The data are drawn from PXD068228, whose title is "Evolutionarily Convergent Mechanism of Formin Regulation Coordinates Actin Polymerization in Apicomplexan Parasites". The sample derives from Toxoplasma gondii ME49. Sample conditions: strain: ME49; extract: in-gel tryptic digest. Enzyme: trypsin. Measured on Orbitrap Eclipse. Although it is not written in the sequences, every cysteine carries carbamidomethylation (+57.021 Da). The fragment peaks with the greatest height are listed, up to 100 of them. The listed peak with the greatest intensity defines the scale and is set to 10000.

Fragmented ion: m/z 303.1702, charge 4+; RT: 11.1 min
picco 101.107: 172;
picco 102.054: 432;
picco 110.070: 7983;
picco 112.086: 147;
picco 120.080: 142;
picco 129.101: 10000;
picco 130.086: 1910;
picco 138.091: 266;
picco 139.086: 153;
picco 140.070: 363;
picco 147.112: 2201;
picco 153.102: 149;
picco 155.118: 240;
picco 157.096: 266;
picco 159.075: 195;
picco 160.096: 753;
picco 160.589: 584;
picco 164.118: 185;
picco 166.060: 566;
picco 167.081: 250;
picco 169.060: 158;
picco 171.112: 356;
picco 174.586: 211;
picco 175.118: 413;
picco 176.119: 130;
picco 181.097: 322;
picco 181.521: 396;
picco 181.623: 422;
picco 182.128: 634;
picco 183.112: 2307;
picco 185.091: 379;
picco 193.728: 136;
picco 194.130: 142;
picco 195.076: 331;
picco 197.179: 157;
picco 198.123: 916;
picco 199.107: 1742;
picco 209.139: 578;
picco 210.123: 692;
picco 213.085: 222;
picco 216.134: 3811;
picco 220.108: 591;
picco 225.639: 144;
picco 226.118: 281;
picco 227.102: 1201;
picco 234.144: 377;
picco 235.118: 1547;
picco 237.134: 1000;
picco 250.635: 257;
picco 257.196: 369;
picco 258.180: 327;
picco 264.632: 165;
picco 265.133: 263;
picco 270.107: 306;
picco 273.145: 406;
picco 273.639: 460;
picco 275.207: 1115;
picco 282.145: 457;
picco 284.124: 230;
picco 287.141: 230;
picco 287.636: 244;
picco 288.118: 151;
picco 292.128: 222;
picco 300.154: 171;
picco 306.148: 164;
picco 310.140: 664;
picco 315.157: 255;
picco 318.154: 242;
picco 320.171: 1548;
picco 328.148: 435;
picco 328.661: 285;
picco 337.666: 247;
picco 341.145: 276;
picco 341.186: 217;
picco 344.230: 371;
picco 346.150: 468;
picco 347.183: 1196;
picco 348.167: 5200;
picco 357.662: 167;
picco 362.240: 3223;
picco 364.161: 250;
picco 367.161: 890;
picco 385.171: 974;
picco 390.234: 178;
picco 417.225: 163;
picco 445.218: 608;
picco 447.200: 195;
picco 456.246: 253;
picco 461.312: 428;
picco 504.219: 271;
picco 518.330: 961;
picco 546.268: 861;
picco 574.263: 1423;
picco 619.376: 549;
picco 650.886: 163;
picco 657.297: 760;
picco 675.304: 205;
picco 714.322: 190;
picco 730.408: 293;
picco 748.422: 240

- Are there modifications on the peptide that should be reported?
  No, there is none to report.

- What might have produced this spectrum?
  QVHPETGVSKK (confident)

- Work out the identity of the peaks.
  101.107 -> imm K, 102.054 -> imm E, 110.070 -> imm H, 129.101 -> y1-H2O, 130.086 -> y1-NH3, 147.112 -> y1, 174.586 -> b3-NH3^2+, 181.623 -> y3^2+, 210.123 -> b2-H2O, 257.196 -> y2-H2O, 258.180 -> y2-NH3, 270.107 -> internal ETG-H2O, 275.207 -> y2, 287.141 -> b5-H2O^2+, 287.636 -> b5-NH3^2+, 288.118 -> internal ETG, 310.140 -> internal PET-H2O, 328.148 -> internal PET, 337.666 -> b6-H2O^2+, 344.230 -> y3-H2O, 346.150 -> internal HPE-H2O, 347.183 -> b3-H2O, 348.167 -> b3-NH3, 362.240 -> y3, 364.161 -> internal HPE, 385.171 -> internal PETG, 445.218 -> b4-NH3, 461.312 -> y4, 518.330 -> y5, 574.263 -> b5-NH3, 619.376 -> y6, 675.304 -> b6-NH3, 730.408 -> y7-H2O, 748.422 -> y7

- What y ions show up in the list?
  y1, y2, y3, y4, y5, y6 and y7.

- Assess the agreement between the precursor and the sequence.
  Against the calculated m/z of 303.1701, the error is +0.3 ppm.